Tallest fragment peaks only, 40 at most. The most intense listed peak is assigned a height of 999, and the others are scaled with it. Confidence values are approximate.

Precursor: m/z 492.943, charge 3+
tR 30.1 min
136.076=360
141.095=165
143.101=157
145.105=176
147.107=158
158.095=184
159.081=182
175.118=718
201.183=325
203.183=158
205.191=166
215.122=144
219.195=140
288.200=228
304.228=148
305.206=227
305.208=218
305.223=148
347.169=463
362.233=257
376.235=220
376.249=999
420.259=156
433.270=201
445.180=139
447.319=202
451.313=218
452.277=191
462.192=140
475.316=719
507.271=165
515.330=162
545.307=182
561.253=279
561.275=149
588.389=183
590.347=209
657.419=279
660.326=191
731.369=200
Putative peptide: [iTRAQ8plex]-AVLSAAVVDGDR
Confidence: 99%
Chemical formula: C56[13C]7H109N18[15N]O21 | Calculated mass: 1475.8251 Da | Share of listed intensity explained: 44% | Bonds covered: 8 of 11 | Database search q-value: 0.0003 | From protein: non-specific serine/threonine protein kinase (CDC42BPB, A0ABI7X6C2) | Organism: Felis catus | Measured neutral mass: 1475.807 Da | Residues the ladder does not order: L3-A5, G10-D11
Peak assignments:
| m/z | ion |
|---|---|
| 158.10 | y1-NH3 |
| 175.12 | y1 |
| 347.17 | y3 |
| 376.25 | b1 |
| 447.32 | a2 |
| 462.19 | y4 |
| 475.32 | b2 |
| 561.25 | y5 |
| 657.42 | b4-H2O |
| 660.33 | y6 |
| 731.37 | y7 |

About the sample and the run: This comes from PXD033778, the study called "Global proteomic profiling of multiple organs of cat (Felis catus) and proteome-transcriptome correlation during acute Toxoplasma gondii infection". This sample is of Felis catus origin. Conditions of this sample: time: 7 days post-infection. Proteins were proteolysed with trypsin. Run on TripleTOF 5600.